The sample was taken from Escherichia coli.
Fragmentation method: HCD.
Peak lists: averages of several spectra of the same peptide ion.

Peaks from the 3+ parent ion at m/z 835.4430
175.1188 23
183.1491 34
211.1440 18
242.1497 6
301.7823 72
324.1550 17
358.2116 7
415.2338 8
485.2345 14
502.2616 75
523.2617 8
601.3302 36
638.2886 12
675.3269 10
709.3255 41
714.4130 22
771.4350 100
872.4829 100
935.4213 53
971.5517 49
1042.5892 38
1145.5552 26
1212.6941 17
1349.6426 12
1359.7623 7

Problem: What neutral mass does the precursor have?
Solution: 2503.307 Da, where the mass equals 3 times (m/z − 1.00728).

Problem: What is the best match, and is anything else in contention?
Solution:
* AGGHSIDAPEPIFGLAVTGIVPTER | 0.99

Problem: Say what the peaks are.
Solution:
ion	m/z
y1	175.1188
y4	502.2616
y5	601.3302
y6	714.4130
y7	771.4350
y8	872.4829
y9	971.5517
y10	1042.5892
y12	1212.6941
y13	1359.7623
b6	523.2617
b7	638.2886
b8	709.3255
b10	935.4213
b12	1145.5552
b14	1349.6426
b14 2+	675.3269
y4-NH3	485.2345
int(PI-CO)	183.1491
int(PI)	211.1440
int(GLA)	242.1497
int(PEP)	324.1550
int(PIF)	358.2116
int(PIFG)	415.2338

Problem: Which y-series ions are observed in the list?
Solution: y1, y4, y5, y6, y7, y8, y9, y10, y12 and y13.

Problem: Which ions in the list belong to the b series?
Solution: b6, b7, b8, b10, b12 and b14.

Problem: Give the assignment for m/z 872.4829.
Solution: Assignment for m/z 872.4829: y8, i.e. the last 8 residues (TGIVPTER), charge 1+.